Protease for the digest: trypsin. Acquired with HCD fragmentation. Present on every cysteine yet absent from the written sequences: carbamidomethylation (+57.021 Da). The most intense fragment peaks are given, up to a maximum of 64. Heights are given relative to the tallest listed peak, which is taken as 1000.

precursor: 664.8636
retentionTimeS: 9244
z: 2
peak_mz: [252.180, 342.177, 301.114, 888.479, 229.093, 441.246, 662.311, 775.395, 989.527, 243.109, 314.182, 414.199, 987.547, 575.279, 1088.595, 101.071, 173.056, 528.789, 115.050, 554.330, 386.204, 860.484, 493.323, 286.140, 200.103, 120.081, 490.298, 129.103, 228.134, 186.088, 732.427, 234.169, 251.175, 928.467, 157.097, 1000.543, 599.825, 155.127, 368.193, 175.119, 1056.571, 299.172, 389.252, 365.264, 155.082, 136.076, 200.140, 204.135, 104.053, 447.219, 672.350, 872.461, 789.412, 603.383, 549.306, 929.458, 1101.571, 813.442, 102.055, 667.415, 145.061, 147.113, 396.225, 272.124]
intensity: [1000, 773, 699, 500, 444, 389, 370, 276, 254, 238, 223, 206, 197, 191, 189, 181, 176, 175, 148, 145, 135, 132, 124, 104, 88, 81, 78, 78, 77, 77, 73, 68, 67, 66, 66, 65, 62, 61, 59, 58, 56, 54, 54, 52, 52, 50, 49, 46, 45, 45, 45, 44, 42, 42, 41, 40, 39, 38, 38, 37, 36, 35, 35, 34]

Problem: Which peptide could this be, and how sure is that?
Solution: (+43.01)-ANLVLLSGANEGK, 0.99

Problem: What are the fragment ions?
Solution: y1 (147.11), y2 (204.14), y4 (447.22), y6 (575.28), y7 (662.31), y8 (775.40), y9 (888.48), y10 (987.55), b1 (115.05), b2 (229.09), b3 (342.18), b4 (441.25), b5 (554.33), b6 (667.42), y1-H2O (129.10), a3 (314.18), internal SG (145.06), internal AN (186.09), internal NL-CO (200.14), internal NL (228.13), internal GAN (243.11), internal NEG (301.11), immonium E (102.06)

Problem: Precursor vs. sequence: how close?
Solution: The theoretical value, m/z 664.8621, yields a relative error of +2.3 ppm.

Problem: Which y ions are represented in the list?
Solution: y1, y2, y4, y6, y7, y8, y9 and y10.

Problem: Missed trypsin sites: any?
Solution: None were missed.

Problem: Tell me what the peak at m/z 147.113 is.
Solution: The identity of the m/z 147.113 peak is y1: the last residue (K), charge 1+.